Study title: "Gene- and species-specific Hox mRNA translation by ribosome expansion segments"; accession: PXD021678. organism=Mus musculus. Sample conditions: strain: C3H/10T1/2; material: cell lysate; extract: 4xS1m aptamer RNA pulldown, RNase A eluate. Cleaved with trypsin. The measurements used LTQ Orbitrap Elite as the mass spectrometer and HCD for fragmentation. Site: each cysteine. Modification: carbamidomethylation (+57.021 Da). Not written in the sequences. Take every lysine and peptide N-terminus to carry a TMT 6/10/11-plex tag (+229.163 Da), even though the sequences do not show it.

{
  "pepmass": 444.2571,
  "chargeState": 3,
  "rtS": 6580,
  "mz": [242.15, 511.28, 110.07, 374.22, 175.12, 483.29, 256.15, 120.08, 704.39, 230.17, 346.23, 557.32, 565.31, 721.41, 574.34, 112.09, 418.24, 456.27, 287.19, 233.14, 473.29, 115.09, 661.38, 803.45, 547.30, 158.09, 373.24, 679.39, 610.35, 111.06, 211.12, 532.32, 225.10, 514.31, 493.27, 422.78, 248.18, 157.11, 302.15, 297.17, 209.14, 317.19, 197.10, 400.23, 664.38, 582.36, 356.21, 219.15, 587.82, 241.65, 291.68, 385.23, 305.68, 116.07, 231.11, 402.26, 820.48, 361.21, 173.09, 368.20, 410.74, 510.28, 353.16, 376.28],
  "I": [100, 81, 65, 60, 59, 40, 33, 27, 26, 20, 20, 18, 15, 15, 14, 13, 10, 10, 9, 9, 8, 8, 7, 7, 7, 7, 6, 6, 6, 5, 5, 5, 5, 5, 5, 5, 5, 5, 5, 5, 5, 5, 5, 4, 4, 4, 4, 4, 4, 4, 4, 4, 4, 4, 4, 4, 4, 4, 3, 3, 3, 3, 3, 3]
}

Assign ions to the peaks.
110.07 = imm. H; 112.09 = imm. R-NH3; 120.08 = imm. F; 157.11 = y1-H2O; 158.09 = y1-NH3; 173.09 = internal TA; 175.12 = y1; 197.10 = internal SH-CO; 225.10 = internal SH; 230.17 = tag ion; 256.15 = b3²⁺; 287.19 = b1; 305.68 = b4²⁺; 346.23 = a2; 356.21 = b2-H2O; 361.21 = y6²⁺; 374.22 = b2; 385.23 = y3-NH3; 400.23 = internal TAAR; 402.26 = y3; 410.74 = y7²⁺; 456.27 = y4-NH3; 473.29 = y4; 483.29 = a3; 493.27 = b3-H2O; 511.28 = b3; 557.32 = y5-NH3; 574.34 = y5; 582.36 = a4; 610.35 = b4; 704.39 = y6-NH3; 721.41 = y6; 803.45 = y7-NH3; 820.48 = y7

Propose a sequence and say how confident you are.
1. GSHVFTAARR [confident]

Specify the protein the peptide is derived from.
Lupus La protein homolog (Ssb, P32067), residues 341 to 350.